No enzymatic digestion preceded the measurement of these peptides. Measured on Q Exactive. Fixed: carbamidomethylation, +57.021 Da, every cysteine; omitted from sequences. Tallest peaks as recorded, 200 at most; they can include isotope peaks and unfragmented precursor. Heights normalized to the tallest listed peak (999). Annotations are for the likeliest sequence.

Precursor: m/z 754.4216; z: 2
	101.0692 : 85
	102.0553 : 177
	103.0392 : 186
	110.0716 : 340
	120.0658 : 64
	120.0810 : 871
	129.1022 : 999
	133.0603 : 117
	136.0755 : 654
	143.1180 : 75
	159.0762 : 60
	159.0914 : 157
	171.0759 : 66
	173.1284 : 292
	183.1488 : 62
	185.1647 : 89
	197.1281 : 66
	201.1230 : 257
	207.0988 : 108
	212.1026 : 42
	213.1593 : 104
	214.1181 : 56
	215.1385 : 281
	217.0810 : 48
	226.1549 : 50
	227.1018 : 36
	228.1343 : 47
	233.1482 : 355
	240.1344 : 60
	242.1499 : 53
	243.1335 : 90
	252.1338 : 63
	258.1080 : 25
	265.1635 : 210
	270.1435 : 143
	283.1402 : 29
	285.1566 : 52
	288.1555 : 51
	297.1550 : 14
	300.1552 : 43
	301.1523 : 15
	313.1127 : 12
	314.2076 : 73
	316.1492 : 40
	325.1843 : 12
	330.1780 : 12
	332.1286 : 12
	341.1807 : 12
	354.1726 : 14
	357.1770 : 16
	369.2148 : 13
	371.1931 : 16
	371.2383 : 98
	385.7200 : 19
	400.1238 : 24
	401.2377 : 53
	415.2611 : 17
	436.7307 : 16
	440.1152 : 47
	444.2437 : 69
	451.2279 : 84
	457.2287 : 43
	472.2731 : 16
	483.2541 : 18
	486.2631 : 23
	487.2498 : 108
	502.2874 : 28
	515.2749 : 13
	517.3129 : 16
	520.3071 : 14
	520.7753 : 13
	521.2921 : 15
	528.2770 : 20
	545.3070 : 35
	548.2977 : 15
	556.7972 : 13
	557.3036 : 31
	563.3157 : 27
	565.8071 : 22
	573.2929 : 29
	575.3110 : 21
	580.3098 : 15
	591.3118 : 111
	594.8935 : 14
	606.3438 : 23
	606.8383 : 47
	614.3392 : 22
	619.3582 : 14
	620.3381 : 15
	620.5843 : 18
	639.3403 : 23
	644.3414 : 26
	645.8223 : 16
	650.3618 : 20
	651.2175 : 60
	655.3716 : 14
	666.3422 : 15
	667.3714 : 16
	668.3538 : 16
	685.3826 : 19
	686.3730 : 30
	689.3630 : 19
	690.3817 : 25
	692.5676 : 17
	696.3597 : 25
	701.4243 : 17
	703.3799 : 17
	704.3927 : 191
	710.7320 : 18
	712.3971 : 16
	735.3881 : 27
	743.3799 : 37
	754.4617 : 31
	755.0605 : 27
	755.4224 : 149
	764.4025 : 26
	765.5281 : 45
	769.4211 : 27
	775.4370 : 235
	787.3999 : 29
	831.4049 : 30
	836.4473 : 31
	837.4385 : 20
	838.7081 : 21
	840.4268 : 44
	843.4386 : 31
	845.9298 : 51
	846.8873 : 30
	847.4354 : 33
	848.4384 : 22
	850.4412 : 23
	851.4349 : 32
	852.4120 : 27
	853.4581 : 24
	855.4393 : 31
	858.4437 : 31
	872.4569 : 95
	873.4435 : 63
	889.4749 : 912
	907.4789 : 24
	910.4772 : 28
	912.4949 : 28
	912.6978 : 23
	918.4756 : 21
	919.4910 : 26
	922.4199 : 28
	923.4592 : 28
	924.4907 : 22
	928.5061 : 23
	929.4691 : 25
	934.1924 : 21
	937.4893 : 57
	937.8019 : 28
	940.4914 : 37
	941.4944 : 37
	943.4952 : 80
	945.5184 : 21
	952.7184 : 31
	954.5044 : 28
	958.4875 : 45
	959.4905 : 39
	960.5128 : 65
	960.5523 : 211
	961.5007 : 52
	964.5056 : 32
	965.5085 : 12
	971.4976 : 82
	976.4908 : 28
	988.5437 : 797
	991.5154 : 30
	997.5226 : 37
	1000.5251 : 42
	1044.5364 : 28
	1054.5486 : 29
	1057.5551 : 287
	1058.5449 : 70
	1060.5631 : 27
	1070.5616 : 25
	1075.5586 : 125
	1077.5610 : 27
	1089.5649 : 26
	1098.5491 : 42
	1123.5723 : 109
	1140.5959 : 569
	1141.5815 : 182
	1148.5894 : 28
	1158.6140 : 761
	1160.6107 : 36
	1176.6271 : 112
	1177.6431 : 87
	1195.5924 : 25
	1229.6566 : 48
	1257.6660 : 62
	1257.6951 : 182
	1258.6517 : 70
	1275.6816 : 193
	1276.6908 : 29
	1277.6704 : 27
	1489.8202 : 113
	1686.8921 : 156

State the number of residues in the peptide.
Residue count: 14.

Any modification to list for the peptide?
No modification to report.

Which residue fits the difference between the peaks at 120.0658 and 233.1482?
Gap: 113.0824 | Match: leucine or isoleucine (L/I) | Residue mass: 113.0841

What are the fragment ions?
102.06 is y1-H2O+; 120.07 is y1+; 120.08 is F immonium; 173.13 is a2+; 185.16 is VL-CO internal; 201.12 is b2+; 213.16 is VL internal; 214.12 is NV internal; 215.14 is y2-H2O+; 233.15 is y2+; 283.14 is NVS-H2O internal; 285.16 is ANV internal; 288.16 is a3+; 301.15 is NVS internal; 314.21 is y3-H2O+; 316.15 is b3+; 401.24 is STVL internal; 415.26 is y4-H2O+; 436.73 is b8-NH3++; 444.24 is b4+; 486.26 is b9-NH3++; 502.29 is y5-H2O+; 563.32 is a5+; 573.29 is b5-H2O+; 580.31 is b11-NH3++; 591.31 is b5+; 619.36 is y6+; 686.37 is b6-H2O+; 704.39 is b6+; 775.44 is b7+; 872.46 is b8-NH3+; 889.47 is b8+; 960.55 is a9+; 988.54 is b9+; 1057.56 is b10-H2O+; 1058.54 is b10-NH3+; 1075.56 is b10+; 1158.61 is b11-H2O+; 1176.63 is b11+; 1257.70 is b12-H2O+; 1258.65 is b12-NH3+; 1275.68 is b12+; 1276.69 is b12+ isotope

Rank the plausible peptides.
SLDKFLANVSTVLT
Confidence in the match: secure, 99%
Next best: none in contention

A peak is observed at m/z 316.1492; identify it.
Identity of m/z 316.1492: b3+ - the first 3 residues (SLD), charge 1+.

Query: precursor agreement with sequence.
-0.5 ppm, based on a calculated m/z of 754.4220.

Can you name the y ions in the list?
y1, y2 and y6.

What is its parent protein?
Hemoglobin subunit alpha (HBA, P01966, Bos taurus), residues 125 to 138.